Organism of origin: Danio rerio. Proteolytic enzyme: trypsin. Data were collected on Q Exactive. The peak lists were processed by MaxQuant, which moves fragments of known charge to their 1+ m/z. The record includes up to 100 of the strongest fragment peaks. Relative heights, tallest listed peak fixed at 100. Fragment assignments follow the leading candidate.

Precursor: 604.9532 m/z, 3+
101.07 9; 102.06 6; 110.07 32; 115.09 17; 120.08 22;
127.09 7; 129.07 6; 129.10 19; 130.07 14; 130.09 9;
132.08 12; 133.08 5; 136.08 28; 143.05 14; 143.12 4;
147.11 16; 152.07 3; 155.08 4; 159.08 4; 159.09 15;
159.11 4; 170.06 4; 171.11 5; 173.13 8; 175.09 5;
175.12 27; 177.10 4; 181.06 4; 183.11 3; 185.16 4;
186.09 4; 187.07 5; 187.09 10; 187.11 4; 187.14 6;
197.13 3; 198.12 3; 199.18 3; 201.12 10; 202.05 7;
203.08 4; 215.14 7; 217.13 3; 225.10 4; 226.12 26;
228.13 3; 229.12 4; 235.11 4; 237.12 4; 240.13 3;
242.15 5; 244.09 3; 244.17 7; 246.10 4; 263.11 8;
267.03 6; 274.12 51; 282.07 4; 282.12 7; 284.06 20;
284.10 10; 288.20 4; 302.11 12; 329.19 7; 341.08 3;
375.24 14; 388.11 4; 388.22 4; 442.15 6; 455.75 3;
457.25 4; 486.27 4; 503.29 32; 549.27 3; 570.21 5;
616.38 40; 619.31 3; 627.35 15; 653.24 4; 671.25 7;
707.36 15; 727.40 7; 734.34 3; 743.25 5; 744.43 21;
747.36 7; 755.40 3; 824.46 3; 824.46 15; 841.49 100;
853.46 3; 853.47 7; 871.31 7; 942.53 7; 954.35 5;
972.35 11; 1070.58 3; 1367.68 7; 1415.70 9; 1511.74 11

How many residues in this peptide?
The peptide has 15 residues.

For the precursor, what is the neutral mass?
1811.838 Da [(m/z − 1.00728) × 3].

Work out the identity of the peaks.
y1 +R	175.12
y2 +I	288.20
y3 +S	375.24
y4 +Q	503.29
y5 +I	616.38
y6 +Q	744.43
y7 +P	841.49
y11	1367.68
y13 +GS	1511.74
b2 +DW	302.11
b6	743.25
b7 +Q	871.31
b8 +T	972.35
y4-NH3	486.27
y6-NH3	727.40
y7-NH3	824.46
y13-H2O++	747.36
b2-H2O	284.10
b8-H2O	954.35
a2	274.12
int. SI-CO	173.13
int. SI-H2O	183.11
int. PQ-CO	198.12
int. SI	201.12
int. SH	225.10
int. PQ	226.12
int. QI	242.15
int. GSH	282.12
int. GSHC[Carbamidomethyl]	442.15
immonium Q	101.07
immonium H	110.07
immonium W	159.09

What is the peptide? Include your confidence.
DWGSHC[Carbamidomethyl]QTPQIQSIR 99%

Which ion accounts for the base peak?
The identity of the m/z 841.49 peak is y7: the last 7 residues (PQIQSIR), charge 1+.

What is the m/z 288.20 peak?
m/z 288.20 is due to y2, that is, the last 2 residues (IR), charge 1+.